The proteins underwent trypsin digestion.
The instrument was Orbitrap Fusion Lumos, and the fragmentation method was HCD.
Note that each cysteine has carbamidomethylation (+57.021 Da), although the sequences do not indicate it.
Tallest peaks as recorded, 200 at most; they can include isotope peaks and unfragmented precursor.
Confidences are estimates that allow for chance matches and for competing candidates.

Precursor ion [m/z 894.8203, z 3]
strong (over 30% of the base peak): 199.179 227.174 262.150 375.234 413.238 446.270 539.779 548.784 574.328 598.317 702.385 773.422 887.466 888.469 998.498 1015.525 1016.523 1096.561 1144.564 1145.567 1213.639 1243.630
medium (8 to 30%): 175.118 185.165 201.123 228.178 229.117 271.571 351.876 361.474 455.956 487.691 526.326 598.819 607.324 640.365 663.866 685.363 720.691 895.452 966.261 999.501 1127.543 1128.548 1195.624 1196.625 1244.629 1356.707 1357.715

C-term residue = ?
Arginine, symbol R.

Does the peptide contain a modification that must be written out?
No modification to report.

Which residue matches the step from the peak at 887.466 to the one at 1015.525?
The observed gap, 128.059, agrees with the residue mass of glutamine (Q), 128.059.

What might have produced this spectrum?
{"IIADINSQGTTVLLVEQNAQQALSR": "confident"}

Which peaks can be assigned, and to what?
175.118 y1
199.179 a2
201.123 TV internal
227.174 b2
229.117 DI internal
262.150 y2
375.234 y3
413.238 b4
446.270 y4
526.326 b5
574.328 y5
640.365 b6
685.363 y6-NH3
702.385 y6
773.422 y7
887.466 y8
888.469 y8 M+1
998.498 y9-NH3
999.501 y9-NH3 M+1
1015.525 y9
1016.523 y9 M+1
1096.561 b11-H2O
1127.543 y10-NH3
1128.548 y10-NH3 M+1
1144.564 y10
1145.567 y10 M+1
1195.624 b12-H2O
1196.625 b12-H2O M+1
1213.639 b12
1243.630 y11
1244.629 y11 M+1
1356.707 y12
1357.715 y12 M+1

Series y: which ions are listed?
y1, y2, y3, y4, y5, y6, y7, y8, y9, y10, y11 and y12.

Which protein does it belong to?
Branched-chain amino acid ABC transporter ATP-binding protein (MSMEG_3251, A0QXC4), residues 189 to 213 (shared; other genes: 1).

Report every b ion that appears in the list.
b2, b4, b5, b6 and b12.

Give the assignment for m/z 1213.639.
What appears at m/z 1213.639 is b12, namely the first 12 residues (IIADINSQGTTV), charge 1+.